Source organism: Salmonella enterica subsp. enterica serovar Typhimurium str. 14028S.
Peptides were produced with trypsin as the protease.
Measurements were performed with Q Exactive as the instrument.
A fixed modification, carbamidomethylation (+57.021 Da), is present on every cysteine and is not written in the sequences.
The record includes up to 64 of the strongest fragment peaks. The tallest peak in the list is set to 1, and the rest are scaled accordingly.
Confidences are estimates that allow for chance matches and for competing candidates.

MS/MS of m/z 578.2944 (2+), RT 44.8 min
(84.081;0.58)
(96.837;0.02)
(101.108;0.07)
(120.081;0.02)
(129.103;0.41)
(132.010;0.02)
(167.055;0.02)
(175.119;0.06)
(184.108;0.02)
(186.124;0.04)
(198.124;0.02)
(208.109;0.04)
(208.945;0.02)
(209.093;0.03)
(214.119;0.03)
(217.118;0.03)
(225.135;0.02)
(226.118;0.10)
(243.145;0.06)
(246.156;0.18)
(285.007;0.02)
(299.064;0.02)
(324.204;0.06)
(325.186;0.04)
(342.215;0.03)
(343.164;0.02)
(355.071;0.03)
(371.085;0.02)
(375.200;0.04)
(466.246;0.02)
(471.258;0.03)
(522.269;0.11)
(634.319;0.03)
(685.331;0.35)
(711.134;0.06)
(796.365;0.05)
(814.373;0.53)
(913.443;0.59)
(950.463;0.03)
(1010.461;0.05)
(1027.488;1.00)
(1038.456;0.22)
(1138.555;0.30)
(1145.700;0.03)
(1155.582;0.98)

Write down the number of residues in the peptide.
The peptide has 9 residues.

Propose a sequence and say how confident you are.
KNVEYFEAR - 99%

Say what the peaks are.
1027.488 [y8], 1155.582 [precursor], 913.443 [y7], 84.081 [immonium K-NH3], 814.373 [y6], 685.331 [y5], 246.156 [y2], 522.269 [y4], 226.118 [b2-NH3], 101.108 [a1], 175.119 [y1], 324.204 [b3-H2O], 243.145 [b2], 1010.461 [y8-NH3], 796.365 [y6-H2O], 325.186 [b3-NH3], 186.124 [int. NV-CO], 375.200 [y3], 214.119 [int. NV], 342.215 [b3], 471.258 [b4], 634.319 [b5], 343.164 [int. NVE], 120.081 [immonium F], 225.135 [b2-H2O]